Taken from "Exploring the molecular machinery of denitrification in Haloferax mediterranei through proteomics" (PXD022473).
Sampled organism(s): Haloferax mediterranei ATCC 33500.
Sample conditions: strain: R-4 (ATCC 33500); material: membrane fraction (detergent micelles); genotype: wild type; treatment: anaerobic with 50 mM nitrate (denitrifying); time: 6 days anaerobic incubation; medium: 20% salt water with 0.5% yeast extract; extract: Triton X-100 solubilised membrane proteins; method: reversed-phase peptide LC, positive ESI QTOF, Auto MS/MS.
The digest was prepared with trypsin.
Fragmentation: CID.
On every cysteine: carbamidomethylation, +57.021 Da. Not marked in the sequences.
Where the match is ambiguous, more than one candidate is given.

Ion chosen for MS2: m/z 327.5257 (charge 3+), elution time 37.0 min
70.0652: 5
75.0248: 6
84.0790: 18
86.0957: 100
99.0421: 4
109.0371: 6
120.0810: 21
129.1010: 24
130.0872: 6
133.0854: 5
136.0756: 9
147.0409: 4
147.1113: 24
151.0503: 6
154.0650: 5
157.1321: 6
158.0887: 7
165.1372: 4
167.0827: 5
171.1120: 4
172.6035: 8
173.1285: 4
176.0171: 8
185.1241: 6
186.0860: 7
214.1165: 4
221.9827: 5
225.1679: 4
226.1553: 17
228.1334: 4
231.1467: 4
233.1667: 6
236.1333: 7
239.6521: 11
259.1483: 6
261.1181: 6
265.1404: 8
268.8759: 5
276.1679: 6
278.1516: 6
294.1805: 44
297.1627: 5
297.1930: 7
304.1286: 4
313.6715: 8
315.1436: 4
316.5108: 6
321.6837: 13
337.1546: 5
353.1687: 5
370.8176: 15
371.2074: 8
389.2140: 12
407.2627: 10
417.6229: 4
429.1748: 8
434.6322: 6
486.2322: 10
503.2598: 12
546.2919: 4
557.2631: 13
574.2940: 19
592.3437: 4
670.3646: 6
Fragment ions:
imm(P): 70.07
imm(K-NH3): 84.08
imm(L/I): 86.10
imm(F): 120.08
y1-H2O: 129.10
y1-NH3: 130.09
imm(Y): 136.08
y1: 147.11
internal NA: 186.09
b2: 226.16
y4(2+): 239.65
y2-H2O: 276.17
y2: 294.18
b3-H2O: 371.21
b3: 389.21
y3: 407.26
b4-NH3: 486.23
b4: 503.26
b5-NH3: 557.26
b5: 574.29
y5: 592.34
b6-NH3: 670.36
Possible identities:
1) KPYNALFK: high, 99%
Modified residues: none; Theoretical neutral mass: 979.5491 Da; Error: +6.3 ppm; Explained intensity: 61%; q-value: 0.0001; Protein match: Sulfatase (yidJ, I3R1T9); Species: Haloferax mediterranei; Residues whose order the peaks leave open: K1-P2